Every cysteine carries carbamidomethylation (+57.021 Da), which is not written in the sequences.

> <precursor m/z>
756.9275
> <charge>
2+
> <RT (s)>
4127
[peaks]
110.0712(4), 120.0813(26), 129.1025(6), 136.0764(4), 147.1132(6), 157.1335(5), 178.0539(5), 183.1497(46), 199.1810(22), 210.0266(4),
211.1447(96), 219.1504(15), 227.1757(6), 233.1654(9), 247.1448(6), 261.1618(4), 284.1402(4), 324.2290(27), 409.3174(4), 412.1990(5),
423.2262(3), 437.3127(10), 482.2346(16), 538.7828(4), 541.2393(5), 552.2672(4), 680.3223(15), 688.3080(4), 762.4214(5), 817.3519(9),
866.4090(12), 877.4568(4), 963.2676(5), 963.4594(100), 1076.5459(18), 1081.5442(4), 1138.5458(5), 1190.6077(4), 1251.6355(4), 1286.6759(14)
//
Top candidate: LIPLLPWGAEFEK
Probability correct: 99%
Mass error: +1.1 ppm
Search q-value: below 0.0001
Protein: Dipeptidyl peptidase 3 (FUG_LOCUS257869, A0A4U9FC18)
Residues: 407-419
Order not fixed by the main ion series: G8-A9, F11-E12
Fragment assignments:
  120.08 immonium F
  129.10 y_1-H2O
  147.11 y_1
  183.15 internal IP-CO
  199.18 a_2
  211.14 internal IP
  227.18 b_2
  284.14 internal PW
  324.23 b_3
  409.32 a_4
  412.20 internal PWGA
  423.23 y_3
  437.31 b_4
  482.23 y_8++
  538.78 y_9++
  541.24 internal PWGAE
  552.27 y_4
  680.32 y_6
  688.31 internal PWGAEF
  866.41 y_7
  963.46 y_8
  1076.55 y_9
  1286.68 y_11

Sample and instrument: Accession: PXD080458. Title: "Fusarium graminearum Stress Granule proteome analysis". The sample was prepared from Fusarium graminearum. Sample conditions: extract: stress granule-enriched fraction. Digested with trypsin. These spectra were measured on Q Exactive.